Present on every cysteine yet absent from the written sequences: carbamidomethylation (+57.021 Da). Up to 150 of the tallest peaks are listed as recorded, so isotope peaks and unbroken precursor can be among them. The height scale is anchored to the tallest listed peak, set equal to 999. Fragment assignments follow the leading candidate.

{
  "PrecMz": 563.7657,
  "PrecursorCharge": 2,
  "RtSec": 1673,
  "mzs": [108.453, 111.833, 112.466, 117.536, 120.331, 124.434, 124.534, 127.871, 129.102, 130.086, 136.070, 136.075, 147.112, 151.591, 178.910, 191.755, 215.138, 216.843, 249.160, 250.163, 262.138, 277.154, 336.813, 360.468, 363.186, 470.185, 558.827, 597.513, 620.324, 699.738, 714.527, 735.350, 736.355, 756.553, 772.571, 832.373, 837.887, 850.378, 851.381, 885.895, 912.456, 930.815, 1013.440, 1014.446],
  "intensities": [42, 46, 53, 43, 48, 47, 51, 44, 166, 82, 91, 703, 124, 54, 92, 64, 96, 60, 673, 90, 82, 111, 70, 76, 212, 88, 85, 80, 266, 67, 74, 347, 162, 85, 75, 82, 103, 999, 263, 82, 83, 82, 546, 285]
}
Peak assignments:
129.102,y1-H2O
130.086,y1-NH3
136.075,Y immonium
147.112,y1
215.138,LT internal
249.160,a2
250.163,a2 isotope
262.138,y2
277.154,b2
363.186,y3
620.324,y6
735.350,y7
736.355,y7 isotope
832.373,y8-H2O
850.378,y8
851.381,y8 isotope
1013.440,y9
1014.446,y9 isotope
Peptide call: IYDDGSLTDK (confidence 0.99)
Modified residues: none
Formula: C48H75N11O20
Intensity explained: 75%
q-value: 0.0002
Observed mass: 1125.517 Da

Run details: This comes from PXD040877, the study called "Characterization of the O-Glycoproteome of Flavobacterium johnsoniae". The sample material stems from Flavobacterium johnsoniae UW101. Sample conditions: strain: UW101; extract: SDS-PAGE gel bands, trypsin digest. The protein sample was treated with trypsin for digestion. Spectra were acquired on Orbitrap Fusion Lumos.